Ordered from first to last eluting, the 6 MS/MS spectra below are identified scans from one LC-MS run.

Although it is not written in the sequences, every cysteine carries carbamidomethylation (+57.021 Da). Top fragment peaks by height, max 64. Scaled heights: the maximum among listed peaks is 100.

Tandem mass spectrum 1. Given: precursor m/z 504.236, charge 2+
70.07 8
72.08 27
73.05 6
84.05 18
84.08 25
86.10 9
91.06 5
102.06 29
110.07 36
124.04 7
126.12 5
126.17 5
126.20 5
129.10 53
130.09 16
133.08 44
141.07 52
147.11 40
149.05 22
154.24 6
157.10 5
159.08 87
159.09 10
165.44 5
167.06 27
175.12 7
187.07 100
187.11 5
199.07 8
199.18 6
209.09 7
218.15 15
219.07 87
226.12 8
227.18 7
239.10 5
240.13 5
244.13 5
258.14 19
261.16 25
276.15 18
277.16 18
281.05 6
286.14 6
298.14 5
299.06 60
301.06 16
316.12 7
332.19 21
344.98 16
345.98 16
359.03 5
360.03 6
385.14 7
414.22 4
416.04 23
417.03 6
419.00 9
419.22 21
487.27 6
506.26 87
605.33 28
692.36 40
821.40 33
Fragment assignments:
y1: 147.11
y2: 261.16
y3: 332.19
y4: 419.22
y5: 506.26
y6: 605.33
y7: 692.36
y8: 821.40
b2: 187.07
b3: 316.12
y1-H2O: 129.10
y1-NH3: 130.09
y2-NH3: 244.13
b4-H2O: 385.14
a2: 159.08
V immonium: 72.08
E-H2O immonium: 84.05
K-NH3 immonium: 84.08
E immonium: 102.06
Candidate: GEESVSSANK
Confidence: confident
Next best: -
Modifications: none | Bond coverage: 8 of 9 | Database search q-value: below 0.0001 | Species: Drosophila melanogaster | Neutral mass: 1006.457 Da | Residues the ladder does not order: G1-E2

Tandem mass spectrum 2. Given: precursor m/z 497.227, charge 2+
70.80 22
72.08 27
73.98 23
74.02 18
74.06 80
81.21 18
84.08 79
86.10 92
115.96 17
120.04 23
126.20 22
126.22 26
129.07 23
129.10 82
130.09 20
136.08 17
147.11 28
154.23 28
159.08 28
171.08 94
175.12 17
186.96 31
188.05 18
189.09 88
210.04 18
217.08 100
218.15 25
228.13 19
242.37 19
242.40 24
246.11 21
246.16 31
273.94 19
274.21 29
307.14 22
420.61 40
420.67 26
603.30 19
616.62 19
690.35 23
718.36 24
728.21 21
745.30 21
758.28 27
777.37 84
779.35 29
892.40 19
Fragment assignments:
y1: 175.12
y2: 246.16
y5: 603.30
y6: 690.35
y7: 777.37
y8: 892.40
b2: 217.08
a1: 74.06
a2: 189.09
L/I immonium: 86.10
Candidate: TDSSDLEAR
Confidence: confident
Next best: -
Modifications: none | Bond coverage: 6 of 8 | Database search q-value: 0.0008 | Neutral mass: 992.439 Da | Residues the ladder does not order: D5-E7

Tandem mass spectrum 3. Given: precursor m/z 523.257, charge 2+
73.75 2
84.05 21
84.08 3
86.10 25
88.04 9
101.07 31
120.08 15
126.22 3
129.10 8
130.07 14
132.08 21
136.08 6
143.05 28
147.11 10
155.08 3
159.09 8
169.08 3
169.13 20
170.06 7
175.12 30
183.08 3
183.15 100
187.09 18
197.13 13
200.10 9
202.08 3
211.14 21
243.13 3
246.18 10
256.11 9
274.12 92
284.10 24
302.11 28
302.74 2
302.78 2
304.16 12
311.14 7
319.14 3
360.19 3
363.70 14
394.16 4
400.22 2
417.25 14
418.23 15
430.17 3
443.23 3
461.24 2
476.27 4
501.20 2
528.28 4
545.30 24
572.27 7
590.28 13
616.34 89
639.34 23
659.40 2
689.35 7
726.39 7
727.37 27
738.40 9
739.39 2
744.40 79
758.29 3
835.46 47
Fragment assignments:
y1: 175.12
y2: 304.16
y3: 417.25
y4: 545.30
y5: 616.34
y6: 744.40
b2: 302.11
b3: 430.17
b4: 501.20
y3-NH3: 400.22
y4-NH3: 528.28
y6-H2O: 726.39
y6-NH3: 727.37
y6-H2O++: 363.70
b2-H2O: 284.10
a1: 88.04
a2: 274.12
int(QA): 200.10
int(IE): 243.13
E-H2O immonium: 84.05
L/I immonium: 86.10
Q immonium: 101.07
W immonium: 159.09
Candidate: DWQAQIER
Confidence: confident
Next best: -
Modifications: none | Bond coverage: 6 of 7 | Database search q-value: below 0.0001 | Species: Drosophila melanogaster | Neutral mass: 1044.499 Da | Residues the ladder does not order: D1-W2

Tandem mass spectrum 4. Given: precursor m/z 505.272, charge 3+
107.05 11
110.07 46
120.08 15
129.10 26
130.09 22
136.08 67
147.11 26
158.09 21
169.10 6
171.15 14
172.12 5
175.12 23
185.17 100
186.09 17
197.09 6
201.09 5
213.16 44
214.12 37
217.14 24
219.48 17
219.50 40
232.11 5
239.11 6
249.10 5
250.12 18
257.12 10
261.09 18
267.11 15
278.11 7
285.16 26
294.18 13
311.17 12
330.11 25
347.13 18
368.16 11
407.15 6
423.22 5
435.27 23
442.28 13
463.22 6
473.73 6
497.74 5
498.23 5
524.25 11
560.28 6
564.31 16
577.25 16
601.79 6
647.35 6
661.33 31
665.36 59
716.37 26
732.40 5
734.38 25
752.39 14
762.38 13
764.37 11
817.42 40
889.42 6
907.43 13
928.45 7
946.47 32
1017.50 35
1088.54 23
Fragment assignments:
y1: 147.11
y2: 294.18
y3: 423.22
y4: 560.28
y5: 661.33
y7: 817.42
y8: 946.47
y8++: 473.73
y9: 1017.50
y10: 1088.54
y11++: 601.79
b2: 213.16
y1-H2O: 129.10
y1-NH3: 130.09
y8-H2O: 928.45
a2: 185.17
int(NAA): 257.12
int(VNA): 285.16
int(THE): 368.16
H immonium: 110.07
F immonium: 120.08
Candidate: IVVNAAEGVTHEFK
Confidence: confident
Next best: -
Modifications: none | Bond coverage: 11 of 13 | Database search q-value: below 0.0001 | Species: Drosophila melanogaster | Neutral mass: 1512.794 Da | Residues the ladder does not order: I1-V2, G8-V9

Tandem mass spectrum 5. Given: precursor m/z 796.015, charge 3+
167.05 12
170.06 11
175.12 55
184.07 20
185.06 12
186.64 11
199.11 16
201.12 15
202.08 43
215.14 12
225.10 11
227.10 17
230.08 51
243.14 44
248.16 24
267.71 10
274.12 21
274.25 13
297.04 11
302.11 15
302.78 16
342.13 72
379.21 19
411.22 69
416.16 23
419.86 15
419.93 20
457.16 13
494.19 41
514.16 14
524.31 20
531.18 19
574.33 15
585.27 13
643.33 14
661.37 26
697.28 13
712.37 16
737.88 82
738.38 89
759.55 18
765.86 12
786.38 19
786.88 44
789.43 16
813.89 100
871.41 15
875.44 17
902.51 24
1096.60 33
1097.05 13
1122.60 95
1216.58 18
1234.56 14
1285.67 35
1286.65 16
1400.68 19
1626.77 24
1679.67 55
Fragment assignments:
y2: 248.16
y3: 411.22
y4: 524.31
y5: 661.37
y6: 789.43
y7: 902.51
y9: 1122.60
y10++: 643.33
y11: 1400.68
y13: 1626.77
y13++: 813.89
y14++: 871.41
b2: 230.08
b3: 416.16
b4: 531.18
a2: 202.08
int(DPE): 342.13
int(LQH): 379.21
Candidate: NDWDNDPEDYGYLQHIYTK
Confidence: confident
Next best: -
Modifications: none | Bond coverage: 14 of 18 | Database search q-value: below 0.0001 | Species: Drosophila melanogaster | Neutral mass: 2385.023 Da | Residues the ladder does not order: N1-D2, P7-E8, G11-Y12, T18-K19

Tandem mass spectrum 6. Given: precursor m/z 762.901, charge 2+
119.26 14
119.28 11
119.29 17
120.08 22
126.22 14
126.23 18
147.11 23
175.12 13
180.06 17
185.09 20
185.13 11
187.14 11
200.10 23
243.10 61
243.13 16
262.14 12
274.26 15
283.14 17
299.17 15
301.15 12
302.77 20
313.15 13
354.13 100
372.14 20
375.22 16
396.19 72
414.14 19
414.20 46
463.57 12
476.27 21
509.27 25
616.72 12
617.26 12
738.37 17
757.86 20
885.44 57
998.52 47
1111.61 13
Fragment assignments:
y1: 147.11
y2: 262.14
y3: 375.22
y4: 476.27
y6: 738.37
y7: 885.44
y8: 998.52
y9: 1111.61
b2: 185.09
b3: 313.15
b4: 414.20
b4-H2O: 396.19
b5-H2O: 509.27
int(AQ): 200.10
int(AQT-H2O): 283.14
int(AQT): 301.15
F immonium: 120.08
Candidate: [Acetyl]-AAQTILFDFTLDK
Confidence: confident
Next best: -
Modifications: acetylation on the N-terminus | Bond coverage: 10 of 12 | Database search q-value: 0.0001 | Species: Drosophila melanogaster | Neutral mass: 1523.787 Da | Residues the ladder does not order: A1-A2, D8-F9

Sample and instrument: Organism: Drosophila melanogaster. Recorded for this sample: material: flight muscle. Enzymatic digestion was performed using trypsin. Acquisition: HCD on Q Exactive HF.